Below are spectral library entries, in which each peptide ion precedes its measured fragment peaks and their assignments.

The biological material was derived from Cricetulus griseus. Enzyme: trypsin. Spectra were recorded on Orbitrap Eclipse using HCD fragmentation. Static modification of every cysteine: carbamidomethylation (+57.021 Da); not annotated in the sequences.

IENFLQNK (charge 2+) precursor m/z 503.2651
110.071:10; 120.081:21 (imm(F)); 129.102:40 (y1-H2O); 130.086:17 (y1-NH3); 136.076:17
141.102:5; 147.112:63 (y1); 149.044:27; 149.129:5; 157.132:23
167.055:10; 183.113:8; 185.129:10; 185.567:5; 197.129:6
201.123:10; 215.139:26 (a2); 221.084:5; 223.632:5; 225.123:100 (b2-H2O)
242.153:6; 242.185:10; 243.134:74 (b2); 243.189:10; 260.197:67
261.158:9 (y2); 262.119:6; 276.167:10; 281.052:21; 299.061:44
324.195:5; 328.221:8; 329.226:15; 339.162:6 (b3-H2O); 341.018:5
344.974:8; 356.219:11; 357.222:33; 359.027:12; 362.423:5
374.284:19; 389.215:6 (y3); 393.006:5; 415.036:25; 463.722:6
485.318:28; 519.300:6; 575.279:10; 649.365:6 (y5); 650.378:8
763.407:17 (y6); 764.400:12; 821.398:31; 854.060:6; 892.440:38 (y7)
Confidence in the match: fairly confident